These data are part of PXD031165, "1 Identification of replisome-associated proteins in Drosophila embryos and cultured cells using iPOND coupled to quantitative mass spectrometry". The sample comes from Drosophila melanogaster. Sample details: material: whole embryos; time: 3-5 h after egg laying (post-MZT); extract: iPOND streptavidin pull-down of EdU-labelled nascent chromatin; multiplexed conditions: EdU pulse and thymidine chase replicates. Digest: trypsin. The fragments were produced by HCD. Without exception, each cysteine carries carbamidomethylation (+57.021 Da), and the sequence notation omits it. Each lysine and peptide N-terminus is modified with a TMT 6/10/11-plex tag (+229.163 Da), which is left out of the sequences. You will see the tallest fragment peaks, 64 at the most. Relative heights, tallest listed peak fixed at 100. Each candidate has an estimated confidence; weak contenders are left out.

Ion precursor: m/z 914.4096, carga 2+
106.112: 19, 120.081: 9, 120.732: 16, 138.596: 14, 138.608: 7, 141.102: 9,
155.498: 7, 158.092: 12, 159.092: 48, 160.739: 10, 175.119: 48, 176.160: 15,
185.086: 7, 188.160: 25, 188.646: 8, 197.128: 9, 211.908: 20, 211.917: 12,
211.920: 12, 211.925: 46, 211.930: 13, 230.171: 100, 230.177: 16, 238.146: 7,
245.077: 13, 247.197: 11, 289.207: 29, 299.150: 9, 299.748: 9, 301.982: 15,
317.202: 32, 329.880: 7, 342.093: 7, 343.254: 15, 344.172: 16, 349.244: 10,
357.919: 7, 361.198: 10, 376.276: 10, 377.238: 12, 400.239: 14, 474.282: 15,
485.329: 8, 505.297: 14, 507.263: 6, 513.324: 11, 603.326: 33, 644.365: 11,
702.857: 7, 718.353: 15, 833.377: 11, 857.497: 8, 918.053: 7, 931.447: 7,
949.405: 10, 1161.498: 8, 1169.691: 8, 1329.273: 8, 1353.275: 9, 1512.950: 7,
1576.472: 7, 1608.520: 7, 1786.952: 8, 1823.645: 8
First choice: SMLM(ox)GDDDDELWR [70%]; else SM(ox)LMGDDDDELWR [30%]
Too few site-determining ions to place the modification firmly.
Protein: DNA primase large subunit (Prim2, Q9VPH2)
Organism: Drosophila melanogaster
Marked peaks for the first candidate:
158.092  y(1)-NH3
159.092  imm. W
175.119  y(1)
230.171  cleaved tag
289.207  a(1)
317.202  b(1)
344.172  y(2)-NH3
361.198  y(2)
474.282  y(3)
603.326  y(4)
644.365  b(4)-CH4SO
718.353  y(5)
833.377  y(6)
1161.498  b(9)-CH4SO